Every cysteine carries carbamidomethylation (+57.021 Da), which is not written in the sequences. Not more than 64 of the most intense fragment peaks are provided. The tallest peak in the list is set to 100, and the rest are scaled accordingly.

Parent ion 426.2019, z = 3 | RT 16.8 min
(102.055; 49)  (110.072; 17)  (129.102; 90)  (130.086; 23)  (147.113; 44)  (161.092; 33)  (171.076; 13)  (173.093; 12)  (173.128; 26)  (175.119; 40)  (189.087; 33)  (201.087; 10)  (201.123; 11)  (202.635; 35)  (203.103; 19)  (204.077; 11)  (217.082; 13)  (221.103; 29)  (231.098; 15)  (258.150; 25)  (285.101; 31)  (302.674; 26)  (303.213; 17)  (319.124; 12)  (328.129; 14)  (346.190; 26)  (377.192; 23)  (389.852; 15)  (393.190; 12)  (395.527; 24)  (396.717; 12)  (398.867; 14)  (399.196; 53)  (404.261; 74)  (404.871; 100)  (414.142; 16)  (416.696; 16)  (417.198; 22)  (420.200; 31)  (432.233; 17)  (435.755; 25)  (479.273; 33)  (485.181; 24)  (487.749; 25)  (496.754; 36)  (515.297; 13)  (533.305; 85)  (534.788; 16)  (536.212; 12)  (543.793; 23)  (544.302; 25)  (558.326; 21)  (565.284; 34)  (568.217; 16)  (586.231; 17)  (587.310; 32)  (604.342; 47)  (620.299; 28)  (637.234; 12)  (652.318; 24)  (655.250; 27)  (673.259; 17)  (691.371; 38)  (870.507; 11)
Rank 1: M[+15.9949]HEATSAETKR
Confidence: 90%
Mods: oxidation on M1 | Chemical formula: C50H85N17O20S | Calculated mass: 1275.5877 Da | Precursor mass error: -3.0 ppm | Share of listed intensity explained: 65% | Cleavages seen: 10 of 10 | Order not fixed by the main ion series: none
Peak labels: precursor-CH4SO+++ at 404.871, y4 at 533.305, y3 at 404.261, imm. E at 102.055, y5 at 604.342, y1 at 175.119, y6 at 691.371, y9++ at 496.754, y3++ at 202.635, y10++ at 565.284, TS-CO internal at 161.092, TS internal at 189.087, y5-NH3 at 587.310, b2 at 285.101, precursor-H2O+++ at 420.200, b2-CH4SO at 221.103, b6-H2O at 655.250, y6++ at 346.190, y5++ at 302.674, y9-H2O++ at 487.749, y4-H2O++ at 258.150, b4 at 485.181, y10+++ at 377.192, ET-CO internal at 203.103, imm. H at 110.072, b6 at 673.259, y2 at 303.213, y8++ at 432.233, b5 at 586.231, b5-H2O at 568.217, b3 at 414.142, ET internal at 231.098, b6-H2O++ at 328.129, TS-H2O internal at 171.076, y4-H2O at 515.297, AT internal at 173.093, y7++ at 396.717, EA internal at 201.087

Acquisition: The sample under study is from Homo sapiens. The sample: material: glioblastoma cell line cells. Fragmented by HCD.